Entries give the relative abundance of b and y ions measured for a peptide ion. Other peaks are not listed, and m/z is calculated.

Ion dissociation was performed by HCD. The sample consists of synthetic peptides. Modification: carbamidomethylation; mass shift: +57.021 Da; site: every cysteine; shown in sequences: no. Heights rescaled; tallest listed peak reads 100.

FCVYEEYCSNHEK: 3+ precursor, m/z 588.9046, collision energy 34
147.113	100	y1
276.155	59	y2
308.106	84	b2
407.175	14	b3
413.214	31	y3
527.257	14	y4
598.238	20	y9²⁺
614.289	51	y5
679.770	33	y10²⁺
774.320	85	y6
937.383	53	y7
1066.426	64	y8
1195.468	55	y9
1358.532	38	y10

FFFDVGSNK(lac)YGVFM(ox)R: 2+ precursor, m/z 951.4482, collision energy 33
175.119	20	y1
295.144	100	b2
322.154	8	y2
442.213	10	b3
469.223	30	y3
557.239	37	b4
568.291	4	y4
625.313	37	y5
656.308	2	b5
788.376	33	y6
988.492	12	y7
1102.535	11	y8
1189.567	16	y9
1246.589	71	y10
1345.657	16	y11
1460.684	18	y12
1607.752	6	y13

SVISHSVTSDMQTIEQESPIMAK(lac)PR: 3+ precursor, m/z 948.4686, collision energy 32
175.119	56	y1
187.108	17	b2
272.166	55	y4²⁺
272.172	55	y2
442.755	6	y7²⁺
472.288	20	y3
486.271	2	y8²⁺
507.249	35	b10²⁺
543.325	10	y4
611.315	14	b6
636.798	13	b12²⁺
674.365	22	y5
687.322	8	b13²⁺
710.383	6	b7
786.409	3	y13²⁺
787.449	2	y6
811.431	25	b8
884.502	95	y7
971.534	100	y8
973.471	3	y16²⁺
1013.490	18	b10
1028.978	12	b19²⁺
1100.577	48	y9
1144.530	5	b11
1228.635	20	y10
1272.589	15	b12
1357.678	21	y11
1373.637	6	b13
1615.763	11	b15
1699.868	4	y14

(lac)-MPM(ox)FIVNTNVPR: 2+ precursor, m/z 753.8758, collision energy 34
175.119	36	y1
272.172	65	y2
371.240	9	y3
485.283	9	y4
586.331	14	y5
700.374	58	y6
799.442	100	y7
912.526	93	y8
1059.595	25	y9

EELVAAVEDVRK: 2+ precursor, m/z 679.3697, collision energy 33
147.113	15	y1
259.092	62	b2
303.214	2	y2
372.177	35	b3
402.282	35	y3
408.732	3	y7²⁺
444.251	7	y8²⁺
471.245	6	b4
493.785	4	y9²⁺
517.309	8	y4
550.327	5	y10²⁺
646.352	17	y5
745.420	27	y6
816.457	45	y7
887.495	100	y8
986.563	32	y9
1099.647	12	y10

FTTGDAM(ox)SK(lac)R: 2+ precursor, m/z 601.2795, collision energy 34
175.119	54	y1
249.123	36	b2
375.235	9	y2
462.267	39	y3
477.221	9	y8²⁺
609.302	30	y4
680.340	52	y5
795.367	30	y6
852.388	91	y7
953.436	100	y8
1054.483	29	y9

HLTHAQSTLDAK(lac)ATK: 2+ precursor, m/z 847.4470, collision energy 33
147.113	13	y1
248.160	37	y2
251.150	100	b2
319.198	40	y3
352.198	35	b3
489.257	14	b4
519.314	21	y4
552.775	23	b10²⁺
560.294	15	b5
588.294	9	b11²⁺
590.351	53	y5
671.852	21	y12²⁺
688.352	41	b12²⁺
688.353	41	b6
705.378	13	y6
722.376	29	y13²⁺
775.385	10	b7
778.918	11	y14²⁺
818.462	7	y7
876.432	8	b8
919.509	12	y8
989.516	7	b9
1006.542	32	y9
1104.543	26	b10
1134.600	26	y10
1175.580	37	b11
1205.637	56	y11
1342.696	41	y12
1375.696	13	b12
1443.744	54	y13
1446.734	14	b13
1556.828	7	y14

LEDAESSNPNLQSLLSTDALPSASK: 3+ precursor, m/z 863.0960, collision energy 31
147.113	14	y1
234.145	10	y2
243.134	30	b2
305.182	3	y3
358.161	10	b3
392.214	3	y4
429.198	10	b4
489.267	100	y5
558.241	16	b5
602.351	12	y6
645.273	7	b6
673.388	16	y7
732.305	3	b7
788.415	9	y8
846.348	12	b8
889.463	22	y9
976.495	46	y10
1057.443	3	b10
1080.045	1	y21²⁺
1089.579	30	y11
1170.527	2	b11
1237.598	5	y24²⁺
1289.695	5	y13
1417.753	2	y14
1498.702	1	b14

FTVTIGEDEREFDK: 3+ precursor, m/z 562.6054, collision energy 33
147.113	21	y1
249.123	36	b2
262.140	13	y2
348.192	1	b3
409.208	7	y3
412.201	12	y6²⁺
449.239	3	b4
469.714	2	y7²⁺
534.236	4	y8²⁺
538.251	2	y4
562.746	55	y9²⁺
619.288	50	y10²⁺
669.812	68	y11²⁺
694.352	8	y5
719.346	49	y12²⁺
769.870	13	y13²⁺
823.394	24	y6
938.421	18	y7
1067.464	12	y8
1124.485	100	y9
1148.558	2	b10
1237.570	27	y10
1338.617	16	y11

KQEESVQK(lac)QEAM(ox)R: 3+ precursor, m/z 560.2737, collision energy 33
175.119	61	y1
393.191	64	y3
425.708	21	y6²⁺
515.246	16	b4
522.234	100	y4
602.278	73	b5
650.293	96	y5
701.346	79	b6
829.405	86	b7
850.409	73	y6
978.467	20	y7
1157.580	11	b9

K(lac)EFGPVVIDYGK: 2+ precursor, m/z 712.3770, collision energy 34
147.113	32	y1
204.134	35	y2
330.166	100	b2
367.198	53	y3
445.753	3	y8²⁺
477.234	43	b3
482.225	60	y4
534.256	11	b4
595.309	64	y5
631.309	4	b5
694.377	53	y6
730.377	5	b6
793.445	7	y7
829.445	6	b7
890.498	54	y8
947.520	71	y9
1094.588	96	y10
1223.631	18	y11

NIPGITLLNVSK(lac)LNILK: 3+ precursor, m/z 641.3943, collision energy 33
147.113	19	y1
187.144	7	y3²⁺
228.134	56	b2
260.197	24	y2
325.187	6	b3
373.281	12	y3
382.208	5	b4
487.324	32	y4
596.340	11	b6
600.408	34	y5
709.424	34	b7
800.524	26	y6
822.508	5	b8
848.024	14	y15²⁺
887.556	100	y7
936.551	5	b9
986.624	27	y8
1100.667	46	y9
1213.751	28	y10
1326.836	11	y11
1427.883	14	y12
1435.852	4	b13